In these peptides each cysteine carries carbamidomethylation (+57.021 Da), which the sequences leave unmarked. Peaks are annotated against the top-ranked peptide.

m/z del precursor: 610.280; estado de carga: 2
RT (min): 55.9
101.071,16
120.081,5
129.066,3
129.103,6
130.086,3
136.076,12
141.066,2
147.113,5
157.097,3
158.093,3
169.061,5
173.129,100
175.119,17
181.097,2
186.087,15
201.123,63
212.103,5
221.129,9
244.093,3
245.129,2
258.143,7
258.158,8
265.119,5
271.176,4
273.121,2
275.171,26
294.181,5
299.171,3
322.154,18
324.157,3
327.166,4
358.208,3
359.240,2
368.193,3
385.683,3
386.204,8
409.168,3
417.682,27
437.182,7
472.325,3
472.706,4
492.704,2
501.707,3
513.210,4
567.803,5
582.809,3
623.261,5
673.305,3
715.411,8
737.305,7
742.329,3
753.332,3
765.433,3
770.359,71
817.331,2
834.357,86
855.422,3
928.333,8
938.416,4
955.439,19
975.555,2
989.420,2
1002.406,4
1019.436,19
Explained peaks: 175.119: y1 | 322.154: y2 | 437.182: y3 | 623.261: y4 | 737.305: y5 | 834.357: y6 | 417.682: y6^2 | 1019.436: y8 | 201.123: b2 | 258.143: b3 | 386.204: b4 | 158.093: y1-NH3 | 258.158: y2-CH4SO | 673.305: y5-CH4SO | 770.359: y6-CH4SO | 817.331: y6-NH3 | 385.683: y6-CH4SO^2 | 409.168: y6-NH3^2 | 472.706: y7-H2O^2 | 955.439: y8-CH4SO | 1002.406: y8-NH3 | 501.707: y8-NH3^2 | 368.193: b4-H2O | 173.129: a2 | 358.208: a4 | 186.087: GQ internal | 212.103: PN internal | 299.171: LGQ internal | 513.210: PNWD internal | 101.071: immonium Q
Peptide: SLGQPNWDM[Oxidation]R
Confidence: very high, 99%
Formula: C51H78N16O17S
Monoisotopic mass: 1218.5452 Da
Bonds covered: 8 of 9
Neutral mass: 1218.545 Da
Stretches of unproven order: S1-L2

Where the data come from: Taxon: Homo sapiens. Sample conditions: material: saliva; clinical group: healthy; fraction: 4. Fragmented by HCD.